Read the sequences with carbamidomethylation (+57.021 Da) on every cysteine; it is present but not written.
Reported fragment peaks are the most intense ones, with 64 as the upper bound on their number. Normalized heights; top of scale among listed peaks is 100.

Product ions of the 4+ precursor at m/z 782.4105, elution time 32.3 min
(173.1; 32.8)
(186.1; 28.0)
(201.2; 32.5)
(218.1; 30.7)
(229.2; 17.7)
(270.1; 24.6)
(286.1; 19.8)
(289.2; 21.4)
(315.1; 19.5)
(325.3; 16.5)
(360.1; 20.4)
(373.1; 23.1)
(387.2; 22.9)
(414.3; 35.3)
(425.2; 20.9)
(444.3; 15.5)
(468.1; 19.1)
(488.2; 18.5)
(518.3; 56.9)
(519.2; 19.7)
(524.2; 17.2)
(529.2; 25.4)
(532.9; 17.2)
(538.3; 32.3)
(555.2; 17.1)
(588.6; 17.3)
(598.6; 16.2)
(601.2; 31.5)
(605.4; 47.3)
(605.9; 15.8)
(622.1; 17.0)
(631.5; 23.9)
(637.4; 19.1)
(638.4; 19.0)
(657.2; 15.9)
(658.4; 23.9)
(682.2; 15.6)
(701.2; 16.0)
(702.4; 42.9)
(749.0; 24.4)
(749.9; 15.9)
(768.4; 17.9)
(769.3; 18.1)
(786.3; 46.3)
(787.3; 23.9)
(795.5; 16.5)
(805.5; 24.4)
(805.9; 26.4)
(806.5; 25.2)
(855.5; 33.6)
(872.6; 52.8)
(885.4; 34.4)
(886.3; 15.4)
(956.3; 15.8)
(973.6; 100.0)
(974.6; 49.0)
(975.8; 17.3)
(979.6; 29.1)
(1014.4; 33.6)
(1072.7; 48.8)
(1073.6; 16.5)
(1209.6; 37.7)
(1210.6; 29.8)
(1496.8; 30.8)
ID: GKEVDQEVESSETVLSSIHVTGLALGTAAAK - almost certain
Formula: C133H224N36O50
Monoisotopic mass: 3125.6092 Da
Error: +1.2 ppm
Matched intensity: 61%
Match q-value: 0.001
From protein: Nucleoplasmin-like domain-containing protein (CHLRE_12g551050v5, A0A2K3D658)
Neutral mass: 3125.613 Da
Assignments:
* 186.1 = b2
* 201.2 = y2-NH3
* 218.1 = y2
* 289.2 = y3
* 315.1 = b3
* 360.1 = y4
* 414.3 = b4
* 444.3 = y5-NH3
* 518.3 = y6
* 519.2 = y6 isotope
* 529.2 = b5
* 605.4 = y13++
* 631.5 = y7
* 657.2 = b6
* 702.4 = y8
* 749.0 = y16++
* 768.4 = b7-H2O
* 769.3 = b7-NH3
* 786.3 = b7
* 787.3 = b7 isotope
* 805.9 = y17++
* 872.6 = y10
* 885.4 = b8
* 886.3 = b8 isotope
* 973.6 = y11
* 974.6 = y11 isotope
* 1014.4 = b9
* 1072.7 = y12
* 1073.6 = y12 isotope
* 1209.6 = y13
* 1210.6 = y13 isotope
* 1496.8 = y16

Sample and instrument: Sample: Chlamydomonas reinhardtii. The sample: material: cells; genotype: expressing Venus-3xFLAG-tagged chloroplast protein; treatment: anti-FLAG affinity purification; medium: TP medium, air bubbling, 150 umol photons m-2 s-1 light; extract: FLAG pull-down eluate, in-gel tryptic digest. The sample was digested using trypsin. These spectra were measured on Orbitrap Fusion Lumos. Fragment m/z values are accurate only to about 0.5.